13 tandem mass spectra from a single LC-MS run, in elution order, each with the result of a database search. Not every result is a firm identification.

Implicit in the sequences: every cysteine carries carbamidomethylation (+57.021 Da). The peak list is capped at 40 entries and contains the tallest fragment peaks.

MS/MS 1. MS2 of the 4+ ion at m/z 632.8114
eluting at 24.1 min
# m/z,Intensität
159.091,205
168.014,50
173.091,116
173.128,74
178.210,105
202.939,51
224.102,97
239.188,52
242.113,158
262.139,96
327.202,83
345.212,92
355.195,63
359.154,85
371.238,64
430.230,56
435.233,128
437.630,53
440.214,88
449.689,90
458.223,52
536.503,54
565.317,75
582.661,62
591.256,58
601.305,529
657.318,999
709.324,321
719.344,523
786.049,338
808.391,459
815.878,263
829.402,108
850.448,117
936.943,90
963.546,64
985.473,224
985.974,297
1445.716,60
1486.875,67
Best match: ATSLWPNKGEQDQRPAQGEPYR - strong
Cleavages seen: 7 of 21; Organism: Mycolicibacterium smegmatis
Ion assignments: {"435.23": "y3", "601.31": "y10++", "815.88": "y14++", "936.94": "y16++", "985.47": "y17++", "657.32": "y17+++", "719.34": "y18+++", "786.05": "y20+++", "173.09": "b2", "242.11": "b3-H2O", "355.20": "b4-H2O", "159.09": "W immonium", "985.97": "y17++ M+1"}
Likely co-fragmented peptide: VGDSVVAGDAYGR (2+, m/z 633.31): b4 359.15, b5 458.22, y7 709.32, y8 808.39

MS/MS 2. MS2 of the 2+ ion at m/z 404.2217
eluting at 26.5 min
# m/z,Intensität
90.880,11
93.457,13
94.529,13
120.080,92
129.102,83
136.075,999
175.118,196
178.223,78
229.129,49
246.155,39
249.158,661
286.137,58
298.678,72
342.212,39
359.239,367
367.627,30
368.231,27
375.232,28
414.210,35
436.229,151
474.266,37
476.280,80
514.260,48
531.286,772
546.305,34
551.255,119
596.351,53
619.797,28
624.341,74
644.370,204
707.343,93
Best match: YLGDLAR - very strong
Cleavages seen: 6 of 6
Ion assignments: {"175.12": "y1", "246.16": "y2", "359.24": "y3", "474.27": "y4", "531.29": "y5", "644.37": "y6", "229.13": "y2-NH3", "342.21": "y3-NH3", "514.26": "y5-NH3", "249.16": "a2", "286.14": "int LGD", "136.08": "Y immonium"}

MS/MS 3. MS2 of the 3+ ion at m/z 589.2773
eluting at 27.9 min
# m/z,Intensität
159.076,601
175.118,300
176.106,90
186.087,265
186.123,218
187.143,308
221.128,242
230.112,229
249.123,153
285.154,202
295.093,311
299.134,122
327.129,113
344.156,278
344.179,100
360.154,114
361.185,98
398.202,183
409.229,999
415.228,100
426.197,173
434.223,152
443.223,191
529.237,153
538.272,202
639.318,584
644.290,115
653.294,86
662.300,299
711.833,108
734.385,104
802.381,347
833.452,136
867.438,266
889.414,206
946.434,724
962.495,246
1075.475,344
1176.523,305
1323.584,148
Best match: SAANVFTEGSYTEPHR - very strong
Cleavages seen: 13 of 15; Organism: Mycolicibacterium smegmatis
Ion assignments: {"175.12": "y1", "409.23": "y3", "538.27": "y4", "639.32": "y5", "802.38": "y6", "889.41": "y7", "946.43": "y8", "1075.48": "y9", "1176.52": "y10", "1323.58": "y11", "662.30": "y11++", "711.83": "y12++", "159.08": "b2", "230.11": "b3", "344.16": "b4", "443.22": "b5", "529.24": "y9-H2O++", "653.29": "y11-H2O++", "327.13": "b4-NH3", "426.20": "b5-NH3", "415.23": "a5", "186.09": "int AN", "221.13": "int FT-CO", "249.12": "int FT", "285.15": "int ANV", "361.19": "int NVF"}

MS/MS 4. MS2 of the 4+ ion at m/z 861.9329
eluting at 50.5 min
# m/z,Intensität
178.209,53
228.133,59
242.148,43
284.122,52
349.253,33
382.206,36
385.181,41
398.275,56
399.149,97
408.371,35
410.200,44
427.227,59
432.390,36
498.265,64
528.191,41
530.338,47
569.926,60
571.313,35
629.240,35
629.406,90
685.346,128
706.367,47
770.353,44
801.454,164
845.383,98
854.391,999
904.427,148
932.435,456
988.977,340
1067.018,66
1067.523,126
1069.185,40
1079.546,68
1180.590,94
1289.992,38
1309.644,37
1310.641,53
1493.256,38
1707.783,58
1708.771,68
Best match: GAINAAWDKLGGSAGVLGVPADDETYDGDVVRQK - strong
Cleavages seen: 15 of 33; Organism: Mycolicibacterium smegmatis
Ion assignments: {"530.34": "y4", "629.41": "y5", "801.45": "y7", "1079.55": "y9", "1180.59": "y10", "1309.64": "y11", "770.35": "y13++", "1707.78": "y15", "854.39": "y15++", "569.93": "y15+++", "932.44": "y17++", "988.98": "y18++", "1067.02": "y20++", "242.15": "b3", "427.23": "b5", "498.27": "b6", "685.35": "b15++", "845.38": "y15-H2O++", "410.20": "b5-NH3", "228.13": "int IN", "284.12": "int PAD", "399.15": "int PADD", "528.19": "int PADDE", "629.24": "int PADDET", "1067.52": "y20++ M+1", "1310.64": "y11 M+1"}

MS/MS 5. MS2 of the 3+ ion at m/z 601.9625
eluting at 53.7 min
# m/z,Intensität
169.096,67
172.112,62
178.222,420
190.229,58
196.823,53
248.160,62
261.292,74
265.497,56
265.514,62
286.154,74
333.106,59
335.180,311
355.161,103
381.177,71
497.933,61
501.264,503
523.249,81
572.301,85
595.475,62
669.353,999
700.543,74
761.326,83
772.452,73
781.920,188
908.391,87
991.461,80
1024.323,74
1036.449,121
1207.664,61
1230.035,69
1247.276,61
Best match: VWLCDSFAGVPAPDAAK - strong
Cleavages seen: 7 of 16
Ion assignments: {"501.26": "y5", "572.30": "y6", "669.35": "y7", "335.18": "y7++", "286.15": "b2", "761.33": "b6", "908.39": "b7", "1036.45": "b9", "169.10": "int PA", "355.16": "int APDA", "381.18": "int PAPD", "523.25": "int PAPDAA"}

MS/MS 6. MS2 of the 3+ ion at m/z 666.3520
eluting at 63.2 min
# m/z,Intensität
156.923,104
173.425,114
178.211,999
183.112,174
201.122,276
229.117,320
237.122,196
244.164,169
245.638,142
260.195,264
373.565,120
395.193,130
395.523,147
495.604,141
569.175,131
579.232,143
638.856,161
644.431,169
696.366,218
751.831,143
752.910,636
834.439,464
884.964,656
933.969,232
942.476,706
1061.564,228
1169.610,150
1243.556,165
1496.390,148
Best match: IDTYLDRGPEMLSFVLK - strong
Cleavages seen: 7 of 16; Organism: Mycolicibacterium smegmatis
Ion assignments: {"260.20": "y2", "638.86": "y11++", "696.37": "y12++", "752.91": "y13++", "834.44": "y14++", "884.96": "y15++", "942.48": "y16++", "229.12": "b2", "933.97": "y16-NH3++", "201.12": "a2"}

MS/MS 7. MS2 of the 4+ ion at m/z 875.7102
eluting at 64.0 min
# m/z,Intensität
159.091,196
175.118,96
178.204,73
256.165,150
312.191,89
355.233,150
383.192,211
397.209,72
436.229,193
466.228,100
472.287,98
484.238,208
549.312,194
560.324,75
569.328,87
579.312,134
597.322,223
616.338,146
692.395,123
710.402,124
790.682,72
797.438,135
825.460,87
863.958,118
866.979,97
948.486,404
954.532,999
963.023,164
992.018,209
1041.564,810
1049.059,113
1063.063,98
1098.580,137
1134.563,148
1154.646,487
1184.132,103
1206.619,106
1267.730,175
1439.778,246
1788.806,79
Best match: AALVIDKQDKTVTDLDQQLQAAWGDQVLNFR - strong
Cleavages seen: 11 of 30
Ion assignments: {"175.12": "y1", "436.23": "y3", "549.31": "y4", "948.49": "y8", "1134.56": "y9", "256.17": "b3", "355.23": "b4", "954.53": "b9", "692.40": "b13++", "863.96": "b16++", "992.02": "b18++", "466.23": "y8-NH3++", "797.44": "b15-H2O++", "159.09": "W immonium"}
Likely co-fragmented peptide: TPLGDILSPLQGSPLSR (2+, m/z 875.99): b3 312.19, y4 472.29, b5 484.24, b6 597.32, y6 616.34, b7 710.40, y10 1041.56, y11 1154.65, y12 1267.73, y14 1439.78

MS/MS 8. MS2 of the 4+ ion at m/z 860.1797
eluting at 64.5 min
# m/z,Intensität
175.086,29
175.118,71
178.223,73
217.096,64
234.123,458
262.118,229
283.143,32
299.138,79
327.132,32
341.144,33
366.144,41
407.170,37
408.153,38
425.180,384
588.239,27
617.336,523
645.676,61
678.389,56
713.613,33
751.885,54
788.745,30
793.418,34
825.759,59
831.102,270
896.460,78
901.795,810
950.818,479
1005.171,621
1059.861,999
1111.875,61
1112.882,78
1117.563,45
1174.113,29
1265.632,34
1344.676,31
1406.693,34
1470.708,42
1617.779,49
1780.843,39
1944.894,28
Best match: NFYYFPDQLSIDRYIGPDGNLRDYVVAAR - strong
Cleavages seen: 11 of 28; Organism: Mycolicibacterium smegmatis
Ion assignments: {"175.12": "y1", "678.39": "y6", "793.42": "y7", "617.34": "y11++", "751.89": "y14++", "645.68": "y17+++", "831.10": "y22+++", "901.80": "y24+++", "950.82": "y25+++", "1005.17": "y26+++", "262.12": "b2", "425.18": "b3", "588.24": "b4", "407.17": "b3-H2O", "408.15": "b3-NH3", "234.12": "a2", "299.14": "int YY-CO", "327.13": "int YY", "341.14": "int PDQ"}

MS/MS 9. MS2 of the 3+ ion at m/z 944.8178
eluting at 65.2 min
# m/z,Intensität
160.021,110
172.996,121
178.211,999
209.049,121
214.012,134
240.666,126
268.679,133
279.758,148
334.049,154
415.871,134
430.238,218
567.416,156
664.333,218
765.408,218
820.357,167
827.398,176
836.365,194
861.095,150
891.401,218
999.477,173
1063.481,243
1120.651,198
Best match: QFVAAINDRLTDLAAAVTAAENM[+15.9949]PSAR - weak
Ion assignments: {"430.24": "y4", "820.36": "y7", "891.40": "y8", "1063.48": "y10", "827.40": "y8-CH4SO", "664.33": "b12-NH3++"}

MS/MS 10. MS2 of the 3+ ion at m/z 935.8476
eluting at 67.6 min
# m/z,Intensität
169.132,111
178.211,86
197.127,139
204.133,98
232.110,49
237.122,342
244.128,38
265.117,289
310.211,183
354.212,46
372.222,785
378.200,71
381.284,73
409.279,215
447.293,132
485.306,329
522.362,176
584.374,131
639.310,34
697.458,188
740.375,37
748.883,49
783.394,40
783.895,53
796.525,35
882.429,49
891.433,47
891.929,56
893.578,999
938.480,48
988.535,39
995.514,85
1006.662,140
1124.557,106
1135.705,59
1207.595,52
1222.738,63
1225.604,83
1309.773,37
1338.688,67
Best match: TYLNFDKIETLGTSSEIPVLVLPAGK - very strong
Cleavages seen: 19 of 25; Organism: Mycolicibacterium smegmatis
Ion assignments: {"204.13": "y2", "372.22": "y4", "485.31": "y5", "584.37": "y6", "697.46": "y7", "796.53": "y8", "893.58": "y9", "447.29": "y9++", "1006.66": "y10", "1135.71": "y11", "1222.74": "y12", "1309.77": "y13", "265.12": "b2", "378.20": "b3", "639.31": "b5", "882.43": "b7", "995.51": "b8", "1124.56": "b9", "1225.60": "b10", "1338.69": "b11", "748.88": "b13++", "354.21": "y4-H2O", "1207.60": "b10-H2O", "740.38": "b13-NH3++", "783.39": "b14-H2O++", "891.43": "b16-H2O++", "891.93": "b16-NH3++", "237.12": "a2", "169.13": "int PV-CO", "197.13": "int PV", "244.13": "int DK", "310.21": "int IPV", "409.28": "int PVLV", "522.36": "int PVLVL", "783.90": "b14-H2O++ M+1"}

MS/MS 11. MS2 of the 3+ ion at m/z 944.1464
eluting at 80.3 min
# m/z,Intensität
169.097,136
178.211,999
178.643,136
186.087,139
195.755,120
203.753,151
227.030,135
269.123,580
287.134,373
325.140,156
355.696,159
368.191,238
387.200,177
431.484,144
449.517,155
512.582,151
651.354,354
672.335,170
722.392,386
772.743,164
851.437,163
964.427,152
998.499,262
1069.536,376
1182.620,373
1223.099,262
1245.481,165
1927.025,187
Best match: ANTVPAFALGDYEWILAFEAPELHR - strong
Cleavages seen: 8 of 24; Organism: Mycolicibacterium smegmatis
Ion assignments: {"651.35": "y5", "722.39": "y6", "851.44": "y7", "998.50": "y8", "1069.54": "y9", "1182.62": "y10", "186.09": "b2", "287.13": "b3", "269.12": "b3-H2O", "368.19": "b4-H2O", "169.10": "int PA", "387.20": "int PAFA"}

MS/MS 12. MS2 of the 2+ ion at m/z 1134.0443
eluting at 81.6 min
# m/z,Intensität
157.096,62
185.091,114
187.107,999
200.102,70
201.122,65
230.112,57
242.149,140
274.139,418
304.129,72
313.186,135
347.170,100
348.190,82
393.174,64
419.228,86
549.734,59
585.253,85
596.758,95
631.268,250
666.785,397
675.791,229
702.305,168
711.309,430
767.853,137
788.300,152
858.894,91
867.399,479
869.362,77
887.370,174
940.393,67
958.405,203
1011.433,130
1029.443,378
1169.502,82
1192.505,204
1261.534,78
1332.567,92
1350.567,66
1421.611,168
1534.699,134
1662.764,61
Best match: EFMGAHDVAAYSAALQAFLSPA - very strong
Cleavages seen: 12 of 21; Organism: Mycolicibacterium smegmatis
Ion assignments: {"187.11": "y2", "274.14": "y3", "788.30": "b7", "887.37": "b8", "958.41": "b9", "1029.44": "b10", "1192.51": "b11", "596.76": "b11++", "1350.57": "b13", "675.79": "b13++", "1421.61": "b14", "711.31": "b14++", "1534.70": "b15", "767.85": "b15++", "1662.76": "b16", "867.40": "b17++", "869.36": "b8-H2O", "940.39": "b9-H2O", "1011.43": "b10-H2O", "1261.53": "b12-H2O", "631.27": "b12-H2O++", "1332.57": "b13-H2O", "666.79": "b13-H2O++", "702.31": "b14-H2O++", "157.10": "int SP-CO", "185.09": "int SP", "200.10": "int QA", "201.12": "int LS", "230.11": "int SAA", "242.15": "int LQ", "313.19": "int ALQ", "347.17": "int QAF", "348.19": "int FLS", "393.17": "int AAYS", "419.23": "int AFLS"}

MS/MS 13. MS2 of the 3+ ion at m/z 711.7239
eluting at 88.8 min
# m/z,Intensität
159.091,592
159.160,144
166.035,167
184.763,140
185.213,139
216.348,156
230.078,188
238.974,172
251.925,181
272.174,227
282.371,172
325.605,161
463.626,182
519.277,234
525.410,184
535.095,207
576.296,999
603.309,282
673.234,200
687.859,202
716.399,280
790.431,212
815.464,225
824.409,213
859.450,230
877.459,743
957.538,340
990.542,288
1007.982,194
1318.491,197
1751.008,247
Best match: AAPTQYLLVWISTLGTVDGK - strong
Cleavages seen: 6 of 19; Organism: Mycolicibacterium smegmatis
Ion assignments: {"519.28": "y5", "576.30": "y6", "790.43": "y8", "877.46": "y9", "990.54": "y10", "957.54": "b9", "859.45": "y9-H2O", "603.31": "int PTQYL", "716.40": "int PTQYLL", "159.09": "W immonium"}

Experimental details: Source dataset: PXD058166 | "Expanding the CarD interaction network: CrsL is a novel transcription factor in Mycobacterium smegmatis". Organism(s): Mycolicibacterium smegmatis. Recorded for this sample: material: cells; genotype: ApeB-FLAG; treatment: anhydrotetracycline induction; dose: 10 ng/mL anhydrotetracycline; time: stationary phase (24 h); medium: Middlebrook 7H9 with 0.2% glycerol and 0.05% Tween 80; extract: anti-FLAG immunoprecipitation eluate. Enzyme: trypsin. Which instrument and fragmentation? Orbitrap Fusion Lumos and HCD.